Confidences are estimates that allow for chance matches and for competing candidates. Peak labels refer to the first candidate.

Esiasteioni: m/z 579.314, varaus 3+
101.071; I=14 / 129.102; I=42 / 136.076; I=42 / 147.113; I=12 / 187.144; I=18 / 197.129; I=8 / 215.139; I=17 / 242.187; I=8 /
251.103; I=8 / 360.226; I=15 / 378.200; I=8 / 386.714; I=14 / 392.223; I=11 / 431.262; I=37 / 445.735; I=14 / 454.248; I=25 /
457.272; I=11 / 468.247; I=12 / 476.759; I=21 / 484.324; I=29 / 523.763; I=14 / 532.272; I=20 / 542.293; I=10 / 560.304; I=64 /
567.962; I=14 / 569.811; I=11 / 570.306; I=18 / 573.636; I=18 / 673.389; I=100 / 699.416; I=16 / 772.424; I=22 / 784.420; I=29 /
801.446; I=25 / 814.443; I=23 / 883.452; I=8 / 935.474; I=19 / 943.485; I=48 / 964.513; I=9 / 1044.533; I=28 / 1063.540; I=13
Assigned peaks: 101.071 = immonium Q, 129.102 = y1-H2O, 136.076 = immonium Y, 147.113 = y1, 242.187 = b2, 360.226 = y4, 378.200 = b7-NH3²⁺, 386.714 = b7²⁺, 392.223 = y8-H2O²⁺, 431.262 = y5, 468.247 = b8²⁺, 523.763 = b9-NH3²⁺, 532.272 = b9²⁺, 542.293 = y6-H2O, 560.304 = y6, 573.636 = precursor-NH3³⁺, 673.389 = y7, 772.424 = b7, 784.420 = y8-NH3, 801.446 = y8, 935.474 = b8, 964.513 = y9, 1063.540 = b9
What it could be:
#1 KLKEGTDYQLEAGGVK 99%
Elemental formula: C76H126N20O26
Explained intensity: 64%
Order taken from the database: K1-L2, K3-D7, G13-V15
Likely also present: ITEDSQPIVR/2 at m/z 579.31, with 215.139 = b2, 484.324 = y4, 699.416 = y6, 814.443 = y7, 943.485 = y8, 1044.533 = y9

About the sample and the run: Species in the dataset: Cellulophaga lytica and Pseudosulfitobacter pseudonitzschiae. Conditions of this sample: material: cells from agar colonies; medium: RMAR agar (1.2% agar). Peptides were produced with trypsin as the protease. Which instrument and fragmentation? Orbitrap Exploris 480 and HCD.